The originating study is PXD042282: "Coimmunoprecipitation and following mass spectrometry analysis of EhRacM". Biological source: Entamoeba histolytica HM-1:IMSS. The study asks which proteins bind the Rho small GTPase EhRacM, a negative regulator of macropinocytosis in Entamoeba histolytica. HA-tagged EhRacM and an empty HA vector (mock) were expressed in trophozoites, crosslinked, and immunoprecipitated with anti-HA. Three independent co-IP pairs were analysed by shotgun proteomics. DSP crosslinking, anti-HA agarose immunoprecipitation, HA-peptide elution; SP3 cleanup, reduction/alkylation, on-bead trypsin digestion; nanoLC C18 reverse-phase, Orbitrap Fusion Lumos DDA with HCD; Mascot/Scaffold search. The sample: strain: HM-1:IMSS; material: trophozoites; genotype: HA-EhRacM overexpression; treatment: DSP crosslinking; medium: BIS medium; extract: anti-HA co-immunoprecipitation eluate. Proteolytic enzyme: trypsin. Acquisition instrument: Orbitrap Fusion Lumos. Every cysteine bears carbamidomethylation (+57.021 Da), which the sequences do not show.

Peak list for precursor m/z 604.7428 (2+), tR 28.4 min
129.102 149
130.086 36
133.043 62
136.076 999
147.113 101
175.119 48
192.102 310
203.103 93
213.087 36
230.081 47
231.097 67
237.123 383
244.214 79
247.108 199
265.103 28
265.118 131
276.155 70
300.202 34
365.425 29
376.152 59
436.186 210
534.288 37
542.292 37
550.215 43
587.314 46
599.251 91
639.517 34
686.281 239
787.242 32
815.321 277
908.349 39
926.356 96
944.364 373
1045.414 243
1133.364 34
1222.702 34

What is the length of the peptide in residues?
Its length is 9 residues.

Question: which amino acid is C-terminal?
Lysine, symbol K.

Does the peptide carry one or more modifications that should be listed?
No modifications to list.

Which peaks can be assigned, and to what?
129.10,y_1-H2O
130.09,y_1-NH3
133.04,Imm-C(cam)
136.08,Imm-Y
147.11,y_1
203.10,TE-CO internal
213.09,TE-H2O internal
231.10,TE internal
237.12,a_2
247.11,b_2-H2O
265.12,b_2
276.16,y_2
376.15,b_3-H2O
436.19,y_3
599.25,y_4
686.28,y_5
815.32,y_6
926.36,y_7-H2O
944.36,y_7
1045.41,y_8

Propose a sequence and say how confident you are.
YTEESYCEK, 0.99

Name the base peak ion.
m/z 136.076 is identified as Imm-Y, representing the immonium ion of tyrosine.

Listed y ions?
y1, y2, y3, y4, y5, y6, y7 and y8.

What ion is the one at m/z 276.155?
Ion: y_2. m/z: 276.155. Corresponds to the last 2 residues (EK), charge 1+.

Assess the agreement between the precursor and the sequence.
Taking 604.7424 as the calculated m/z, the error equals +0.6 ppm.